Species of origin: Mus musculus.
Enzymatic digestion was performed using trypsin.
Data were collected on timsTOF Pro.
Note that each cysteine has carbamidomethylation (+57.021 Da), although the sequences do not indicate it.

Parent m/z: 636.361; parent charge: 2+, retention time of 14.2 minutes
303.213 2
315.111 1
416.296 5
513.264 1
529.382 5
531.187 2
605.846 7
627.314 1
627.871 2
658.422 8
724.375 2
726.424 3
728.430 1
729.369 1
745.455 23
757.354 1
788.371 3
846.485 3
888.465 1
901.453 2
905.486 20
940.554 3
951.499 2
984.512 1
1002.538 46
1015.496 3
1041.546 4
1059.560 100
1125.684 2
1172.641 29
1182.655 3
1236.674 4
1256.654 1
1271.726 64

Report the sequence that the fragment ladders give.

The precursor, m/z 636.361 with charge state 2+, has neutral mass 1270.707 Da.

Take water plus a proton (19.018) as the start and read the y series from the C-terminus:
y2 303.213: +284.195 = a gap that may be K + R (this step gives no order)
y3 416.296: +113.083 = L/I
y4 529.382: +113.086 = L/I
y5 658.422: +129.040 = E
y6 745.455: +87.033 = S
y7 905.486: +160.031 = C(+57.02)
y8 1002.538: +97.052 = P
y9 1059.560: +57.022 = G
y10 1172.641: +113.081 = L/I
From the last y ion to the whole peptide (MH+): 99.07 = V

Putting the steps together: VLGPCSELL[284.195 Da]. This is not a full sequence. Mass does not tell L from I, so L stands for either.

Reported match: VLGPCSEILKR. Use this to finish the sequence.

The gap of 284.195 is KR, calculated 284.196.
Total: 1270.707 Da calculated, 1270.707 Da from the precursor.

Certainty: 99%
Fragment matches:
- 303.213: y2
- 315.111: GPC internal
- 416.296: y3
- 529.382: y4
- 658.422: y5
- 728.430: y6-17
- 745.455: y6
- 888.465: y7-17
- 905.486: y7
- 951.499: b9-18
- 1002.538: y8
- 1041.546: y9-18
- 1059.560: y9
- 1172.641: y10